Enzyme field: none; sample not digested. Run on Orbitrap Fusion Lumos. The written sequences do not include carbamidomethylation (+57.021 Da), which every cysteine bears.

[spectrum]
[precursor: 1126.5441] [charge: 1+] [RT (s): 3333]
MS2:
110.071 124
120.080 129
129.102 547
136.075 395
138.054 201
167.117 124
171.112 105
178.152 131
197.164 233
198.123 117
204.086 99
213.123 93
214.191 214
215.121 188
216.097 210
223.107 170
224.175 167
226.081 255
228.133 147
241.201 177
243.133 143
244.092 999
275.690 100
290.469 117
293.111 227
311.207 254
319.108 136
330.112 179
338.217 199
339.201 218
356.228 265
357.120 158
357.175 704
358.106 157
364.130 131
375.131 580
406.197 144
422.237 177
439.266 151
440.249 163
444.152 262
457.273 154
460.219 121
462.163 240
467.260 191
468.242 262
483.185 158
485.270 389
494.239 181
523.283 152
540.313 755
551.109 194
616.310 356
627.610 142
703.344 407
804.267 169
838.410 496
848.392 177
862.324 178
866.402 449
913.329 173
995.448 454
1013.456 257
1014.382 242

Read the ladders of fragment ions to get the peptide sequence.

Precursor: m/z 1126.5441; charge: 1+; neutral mass: 1125.537 Da.

b ladder, starting at 1.007 for a proton, read from the N-terminus:
b? 356.228: +355.221 = an unresolved gap
b? 485.270: +129.042 = E
b? 616.310: +131.040 = M
b? 703.344: +87.034 = S
b? 866.402: +163.058 = Y
b? 995.448: +129.046 = E
Delta mass, final b ion to full peptide (MH+ minus water): 113.09 = L/I

What the steps support is [gap 355.221]EMSYEL; they leave the rest open. Any L could be I.

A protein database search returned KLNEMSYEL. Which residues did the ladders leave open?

- KLN: calculated 355.222, observed 355.221
Total: 1125.538 Da calculated, 1125.537 Da from the precursor.

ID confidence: almost certain
Ions assigned:
immonium Y: 136.075
a2: 214.191
y2-H2O: 243.133
b3: 356.228
internal NEM-H2O: 357.120
internal LNE: 357.175
internal NEM: 375.131
y3-H2O: 406.197
a4: 457.273
internal NEMS: 462.163
b4-H2O: 467.260
b4-NH3: 468.242
b4: 485.270
b5: 616.310
b6: 703.344
a7: 838.410
b7-H2O: 848.392
b7: 866.402
b8: 995.448